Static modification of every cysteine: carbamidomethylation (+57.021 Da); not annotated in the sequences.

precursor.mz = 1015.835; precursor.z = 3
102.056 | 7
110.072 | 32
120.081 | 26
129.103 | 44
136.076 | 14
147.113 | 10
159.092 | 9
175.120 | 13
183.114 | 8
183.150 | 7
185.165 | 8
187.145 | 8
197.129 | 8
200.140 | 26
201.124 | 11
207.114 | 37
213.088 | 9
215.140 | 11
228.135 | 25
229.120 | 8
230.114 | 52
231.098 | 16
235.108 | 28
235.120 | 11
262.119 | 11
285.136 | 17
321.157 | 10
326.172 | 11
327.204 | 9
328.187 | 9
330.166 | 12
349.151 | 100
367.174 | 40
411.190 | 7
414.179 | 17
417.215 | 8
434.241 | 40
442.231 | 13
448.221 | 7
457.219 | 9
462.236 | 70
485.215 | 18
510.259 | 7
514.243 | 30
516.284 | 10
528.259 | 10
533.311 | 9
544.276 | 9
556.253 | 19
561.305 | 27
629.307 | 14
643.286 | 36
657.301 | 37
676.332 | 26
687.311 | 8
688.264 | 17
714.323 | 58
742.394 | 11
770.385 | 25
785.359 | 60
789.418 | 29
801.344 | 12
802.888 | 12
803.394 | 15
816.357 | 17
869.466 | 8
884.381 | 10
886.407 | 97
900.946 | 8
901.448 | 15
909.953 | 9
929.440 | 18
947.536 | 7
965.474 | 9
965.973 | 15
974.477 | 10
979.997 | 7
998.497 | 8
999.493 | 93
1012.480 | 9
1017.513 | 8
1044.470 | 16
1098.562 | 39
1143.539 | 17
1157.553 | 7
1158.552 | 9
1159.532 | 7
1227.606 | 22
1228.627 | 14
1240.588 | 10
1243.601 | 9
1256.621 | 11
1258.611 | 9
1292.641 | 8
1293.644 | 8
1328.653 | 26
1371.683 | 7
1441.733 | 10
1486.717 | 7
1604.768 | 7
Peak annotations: immonium E (102.06); immonium H (110.07); immonium F (120.08); internal LT-CO (187.15); internal LT-H2O (197.13); internal NI-CO (200.14); internal DI-CO (201.12); a2+ (207.11); y2-NH3+ (213.09); internal LT (215.14); internal NI (228.14); internal DI (229.12); y2+ (230.11); internal TE (231.10); b2+ (235.11); internal HP (235.12); internal FN (262.12); internal FH (285.14); a3+ (321.16); internal NIV (327.20); internal IVD (328.19); internal TEV (330.17); b3+ (349.15); y3+ (367.17); internal EFH (414.18); a4+ (434.24); internal NIVD (442.23); b4+ (462.24); internal AEFH (485.22); y4+ (514.24); a5+ (533.31); b5-NH3+ (544.28); b5+ (561.31); y5+ (643.29); b6+ (676.33); internal PANM(ox)EE (688.26); y6+ (714.32); y7+ (785.36); b7+ (789.42); b14++ (802.89); b14++ M+1 (803.39); y8+ (886.41); b16-H2O++ (900.95); b16-NH3++ (901.45); b16++ (909.95); b17-H2O++ (965.47); b17-H2O++ M+1 (965.97); b17++ (974.48); y9+ (999.49); y10+ (1098.56); y11+ (1227.61); y23++ (1292.64); y12+ (1328.65); y13+ (1441.73); b14+ (1604.77)
Call: SFNIVDIKPANM(ox)EELTEVITAAEFHPN
Match confidence: near certain, 99%
Alternative assignments: none
Mods: oxidation on M12 | Formula: C135H209N33O45S | Calculated mass: 3044.4801 Da | Intensity explained: 72% | Cleavages seen: 18 of 26 | Protein: Serine/threonine-protein phosphatase 2A 55 kDa regulatory subunit B alpha isoform (PPP2R2A, P63151) | Location: 211-237 | Observed mass: 3044.483 Da

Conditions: Organism: Homo sapiens. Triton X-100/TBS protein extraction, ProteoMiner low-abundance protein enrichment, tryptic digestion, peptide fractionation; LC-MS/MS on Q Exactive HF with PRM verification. Experimental condition: material: bladder tissue; method: LC-MS/MS, Q Exactive HF. Fragmentation = HCD.